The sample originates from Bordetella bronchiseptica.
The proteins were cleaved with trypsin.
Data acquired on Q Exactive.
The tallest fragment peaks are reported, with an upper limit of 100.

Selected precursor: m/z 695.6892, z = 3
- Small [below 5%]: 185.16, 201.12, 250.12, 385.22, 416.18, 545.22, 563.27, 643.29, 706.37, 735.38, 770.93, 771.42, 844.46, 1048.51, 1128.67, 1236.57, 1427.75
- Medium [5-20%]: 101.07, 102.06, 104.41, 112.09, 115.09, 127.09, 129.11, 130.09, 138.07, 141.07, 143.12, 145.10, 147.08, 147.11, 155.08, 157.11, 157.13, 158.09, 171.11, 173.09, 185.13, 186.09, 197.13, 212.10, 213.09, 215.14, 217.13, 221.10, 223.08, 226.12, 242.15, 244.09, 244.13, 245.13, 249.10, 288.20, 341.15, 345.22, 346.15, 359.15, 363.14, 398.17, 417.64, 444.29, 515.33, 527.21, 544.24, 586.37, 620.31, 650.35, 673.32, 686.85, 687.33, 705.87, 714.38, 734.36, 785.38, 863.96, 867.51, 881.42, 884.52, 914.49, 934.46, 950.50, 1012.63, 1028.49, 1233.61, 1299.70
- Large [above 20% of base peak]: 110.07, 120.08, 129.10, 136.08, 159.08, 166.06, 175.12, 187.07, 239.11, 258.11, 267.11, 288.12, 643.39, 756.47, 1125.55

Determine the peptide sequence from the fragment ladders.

For the precursor at m/z 695.6892 in charge state 3+, the neutral mass is 2084.046 Da.

y ladder, starting at 19.018 for water plus a proton, read from the C-terminus:
y1 175.12: +156.10 = R
y2 288.20: +113.08 = L/I
y3 345.22: +57.02 = G
y4 444.29: +99.07 = V
y5 515.33: +71.04 = A
y6 586.37: +71.04 = A
y7 643.39: +57.02 = G
y8 756.47: +113.08 = L/I
y9 884.52: +128.05 = Q
y10 1012.63: +128.11 = K
y? 1299.70: +287.07 = a gap (residues unknown)
y? 1427.75: +128.05 = Q
Step from the final y ion to the whole peptide (MH+): 657.30 = a gap (residues unknown)

The b ladder begins at 1.007 (a proton) and is read from the N-terminus:
b? 187.07: +186.06 = a mass that would fit W, or A + D, or E + G
b? 258.11: +71.04 = A
b? 359.15: +101.04 = T
b? 416.18: +57.03 = G
b? 545.22: +129.04 = E

Between the cleavages of b 545.22 and y 1427.75, by the precursor mass: 113.09 = L/I

From these steps alone: {186.06}ATGELQ{287.07}KQLGAAVGLR. Leu and Ile weigh the same, so both are written L.

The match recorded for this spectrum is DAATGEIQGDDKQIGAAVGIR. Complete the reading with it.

- DA: calculated 186.064, observed 186.06
- GDD: calculated 287.075, observed 287.07
Whole peptide: calculated 2084.050 Da, measured 2084.046.

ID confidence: confident
Interpreted peaks: 175.12 = y1, 288.20 = y2, 345.22 = y3, 444.29 = y4, 515.33 = y5, 586.37 = y6, 643.39 = y7, 756.47 = y8, 884.52 = y9, 1012.63 = y10, 1299.70 = y13, 650.35 = y13(2+), 1427.75 = y14, 714.38 = y14(2+), 770.93 = y15(2+), 863.96 = y17(2+), 914.49 = y18(2+), 187.07 = b2, 258.11 = b3, 359.15 = b4, 416.18 = b5, 545.22 = b6, 157.11 = y1-H2O, 158.09 = y1-NH3, 867.51 = y9-NH3, 705.87 = y14-NH3(2+), 341.15 = b4-H2O, 398.17 = b5-H2O, 527.21 = b6-H2O, 159.08 = a2, 226.12 = internal AAT-H2O, 242.15 = internal IGA, 244.13 = internal AAT, 288.12 = internal TGE, 101.07 = Q immonium, 102.06 = E immonium, 112.09 = R-NH3 immonium